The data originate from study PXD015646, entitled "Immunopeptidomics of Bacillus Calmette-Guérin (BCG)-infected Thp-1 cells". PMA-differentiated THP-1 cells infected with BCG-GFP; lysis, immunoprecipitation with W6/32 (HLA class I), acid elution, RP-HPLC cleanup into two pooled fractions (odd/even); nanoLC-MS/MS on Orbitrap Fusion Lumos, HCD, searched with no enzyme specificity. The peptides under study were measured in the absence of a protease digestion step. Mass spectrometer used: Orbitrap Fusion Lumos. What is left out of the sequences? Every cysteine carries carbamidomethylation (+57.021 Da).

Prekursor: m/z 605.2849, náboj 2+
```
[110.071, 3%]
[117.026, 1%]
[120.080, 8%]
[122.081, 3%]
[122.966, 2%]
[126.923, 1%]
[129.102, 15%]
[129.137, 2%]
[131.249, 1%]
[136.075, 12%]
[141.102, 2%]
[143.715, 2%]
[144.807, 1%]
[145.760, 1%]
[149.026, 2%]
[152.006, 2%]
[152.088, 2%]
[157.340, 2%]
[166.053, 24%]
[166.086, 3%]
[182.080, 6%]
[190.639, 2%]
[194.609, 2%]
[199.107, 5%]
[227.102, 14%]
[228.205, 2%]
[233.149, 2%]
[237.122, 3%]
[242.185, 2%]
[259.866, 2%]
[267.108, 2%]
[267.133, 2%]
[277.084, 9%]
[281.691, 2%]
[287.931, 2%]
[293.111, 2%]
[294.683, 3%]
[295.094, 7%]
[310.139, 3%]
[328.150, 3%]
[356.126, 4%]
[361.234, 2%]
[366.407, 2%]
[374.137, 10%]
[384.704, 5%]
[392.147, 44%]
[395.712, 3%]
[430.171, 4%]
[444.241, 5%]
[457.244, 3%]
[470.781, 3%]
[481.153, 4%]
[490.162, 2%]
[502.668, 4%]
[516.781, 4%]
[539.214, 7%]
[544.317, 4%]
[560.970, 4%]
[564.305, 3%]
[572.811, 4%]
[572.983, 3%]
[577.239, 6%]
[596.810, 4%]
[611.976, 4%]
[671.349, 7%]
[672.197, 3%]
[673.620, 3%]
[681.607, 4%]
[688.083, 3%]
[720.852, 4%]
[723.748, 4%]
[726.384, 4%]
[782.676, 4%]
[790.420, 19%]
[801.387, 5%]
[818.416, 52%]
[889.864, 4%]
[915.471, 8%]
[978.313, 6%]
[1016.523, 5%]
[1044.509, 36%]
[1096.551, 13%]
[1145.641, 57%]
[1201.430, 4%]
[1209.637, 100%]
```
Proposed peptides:
1) KLHEYFPEM[+15.9949] - secure
Modified residues: oxidation on M9
Formula: C56H80N12O16S
Calculated mass: 1208.5536 Da
Error: +1.4 ppm
Share of listed intensity explained: 41%
Protein: 3-hydroxy-3-methylglutaryl-coenzyme A reductase (HMGCR, P04035)
Position in protein: 670-678
Labelled peaks:
110.07 imm H
120.08 imm F
136.08 imm Y
166.05 y1
242.19 b2
277.08 y2-H2O
295.09 y2
328.15 y3-CH4SO
361.23 b3-H2O
374.14 y3-H2O
392.15 y3
430.17 internal HEY
539.21 y4
577.24 internal HEYF
671.35 b5
790.42 a6
801.39 b6-NH3
818.42 b6
915.47 b7
1044.51 b8